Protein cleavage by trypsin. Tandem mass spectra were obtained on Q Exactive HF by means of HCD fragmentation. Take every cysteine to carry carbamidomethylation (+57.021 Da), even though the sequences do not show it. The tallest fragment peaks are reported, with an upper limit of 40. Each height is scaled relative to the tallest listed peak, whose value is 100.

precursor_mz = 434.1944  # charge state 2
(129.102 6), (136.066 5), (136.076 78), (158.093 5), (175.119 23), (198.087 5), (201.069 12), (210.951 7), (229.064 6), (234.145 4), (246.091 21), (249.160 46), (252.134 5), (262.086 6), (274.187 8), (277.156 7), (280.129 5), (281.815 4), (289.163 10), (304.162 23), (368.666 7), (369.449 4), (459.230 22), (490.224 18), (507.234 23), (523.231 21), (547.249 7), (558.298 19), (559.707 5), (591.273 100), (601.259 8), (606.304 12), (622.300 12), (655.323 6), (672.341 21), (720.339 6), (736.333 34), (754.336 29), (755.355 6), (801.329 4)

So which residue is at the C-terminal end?
Arginine, i.e. R.

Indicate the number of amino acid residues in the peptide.
7 amino acid residues.

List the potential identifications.
MNVSM[+15.9949]NR
ID confidence: secure, 98%

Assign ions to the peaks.
y1-NH3	158.093
y1	175.119
b2-NH3	229.064
b2	246.091
y2	289.163
y4-CH4SO	459.230
y4	523.231
y5-CH4SO	558.298
y5	622.300
y6-CH4SO	672.341
y6	736.333

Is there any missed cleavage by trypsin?
No missed sites.

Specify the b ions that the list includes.
b2.